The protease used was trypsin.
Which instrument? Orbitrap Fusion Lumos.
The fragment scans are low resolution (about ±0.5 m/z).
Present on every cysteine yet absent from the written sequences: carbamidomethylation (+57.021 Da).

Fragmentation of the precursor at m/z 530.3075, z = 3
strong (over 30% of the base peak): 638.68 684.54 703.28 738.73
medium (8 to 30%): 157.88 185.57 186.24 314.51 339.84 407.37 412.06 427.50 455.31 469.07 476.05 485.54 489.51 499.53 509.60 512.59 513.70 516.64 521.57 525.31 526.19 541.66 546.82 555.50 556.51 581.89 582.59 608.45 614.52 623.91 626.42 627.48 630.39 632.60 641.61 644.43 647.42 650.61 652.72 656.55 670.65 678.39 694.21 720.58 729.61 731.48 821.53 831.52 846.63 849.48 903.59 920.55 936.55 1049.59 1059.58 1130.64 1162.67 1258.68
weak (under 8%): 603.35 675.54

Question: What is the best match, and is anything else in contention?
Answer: IAEILLDHGAPIQAK - 99%

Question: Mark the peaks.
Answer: 427.50: b4, 469.07: y9^2 or y13^3, 525.31: y10^2, 556.51: y5, 581.89: y11^2, 638.68: y12^2, 684.54: y7, 703.28: y13^2, 738.73: y14^2, 821.53: y8, 936.55: y9, 1049.59: y10, 1130.64: b11, 1162.67: y11